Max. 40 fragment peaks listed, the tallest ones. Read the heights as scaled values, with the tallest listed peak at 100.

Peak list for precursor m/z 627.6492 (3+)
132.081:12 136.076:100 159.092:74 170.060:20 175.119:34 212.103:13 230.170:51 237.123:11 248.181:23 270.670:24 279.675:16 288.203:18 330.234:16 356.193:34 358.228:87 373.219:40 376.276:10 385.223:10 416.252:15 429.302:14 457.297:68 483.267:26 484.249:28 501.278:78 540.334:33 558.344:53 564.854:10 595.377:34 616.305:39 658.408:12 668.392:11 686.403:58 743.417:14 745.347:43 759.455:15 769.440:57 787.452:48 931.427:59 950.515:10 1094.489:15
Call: [TMT6plex]-QVTQTYWEDQPTR
Probability: 99%
Mods: a TMT 6/10/11-plex tag on the N-terminus | Mass error: -0.5 ppm | Explained intensity: 83% | Bonds covered: 11 of 12 | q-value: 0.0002 | Protein: Thrombospondin-2 (THBS2, P35442) | Residues: 1044-1056 | Species: Homo sapiens | Neutral mass: 1879.926 Da
Ions assigned: immonium Y at 136.08, immonium W at 159.09, y1 at 175.12, cleaved tag at 230.17, a1 at 330.23, y3-NH3 at 356.19, b1 at 358.23, y3 at 373.22, a2 at 429.30, b2 at 457.30, y4-H2O at 483.27, y4-NH3 at 484.25, y4 at 501.28, b3-H2O at 540.33, b3 at 558.34, y5 at 616.31, a4 at 658.41, b4-H2O at 668.39, b4 at 686.40, y6 at 745.35, a5 at 759.46, b5-H2O at 769.44, b5 at 787.45, y7 at 931.43, b6 at 950.52, y8 at 1094.49

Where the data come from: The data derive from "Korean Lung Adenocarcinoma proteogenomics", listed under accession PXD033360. The sample under study is from Homo sapiens. Sample conditions: material: lung tissue; clinical group: never-smoker lung adenocarcinoma without EGFR or ALK alteration; extract: tryptic peptides, high-pH reversed-phase fraction, global proteome; fraction: 3. Peptides were produced with trypsin as the protease. The spectra come from Q Exactive, and fragmentation was by HCD.